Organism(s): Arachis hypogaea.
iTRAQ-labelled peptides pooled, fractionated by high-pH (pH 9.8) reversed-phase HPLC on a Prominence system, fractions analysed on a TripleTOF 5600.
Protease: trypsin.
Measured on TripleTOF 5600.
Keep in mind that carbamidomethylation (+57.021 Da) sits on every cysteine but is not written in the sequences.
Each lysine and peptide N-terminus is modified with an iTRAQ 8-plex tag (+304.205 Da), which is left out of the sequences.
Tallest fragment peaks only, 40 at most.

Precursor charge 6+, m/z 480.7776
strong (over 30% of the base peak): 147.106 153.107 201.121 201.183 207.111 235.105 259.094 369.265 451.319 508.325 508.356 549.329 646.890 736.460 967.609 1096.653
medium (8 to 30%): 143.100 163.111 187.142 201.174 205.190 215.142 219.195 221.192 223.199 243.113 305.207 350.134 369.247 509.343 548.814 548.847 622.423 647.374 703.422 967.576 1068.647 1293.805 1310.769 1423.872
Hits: {"KTEEITLAGNMLSFDIGK": 0.90}
Theoretical neutral mass: 2878.6242 Da
Precursor mass error: -0.8 ppm
Explained intensity: 31%
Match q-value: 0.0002
Precursor neutral mass: 2878.622 Da
Residues whose order the peaks leave open: T2-E3, I5-T6, A8-F14, D15-G17
Fragment assignments:
b4 1096.653
y1 451.319
b6-H2O²⁺ 646.890
y4 736.460
b3 967.609
b1²⁺ 369.265
int. SFD 350.134
b6 1310.769
int. AGN 243.113
b7 1423.872
b6-NH3²⁺ 647.374
b7-H2O²⁺ 703.422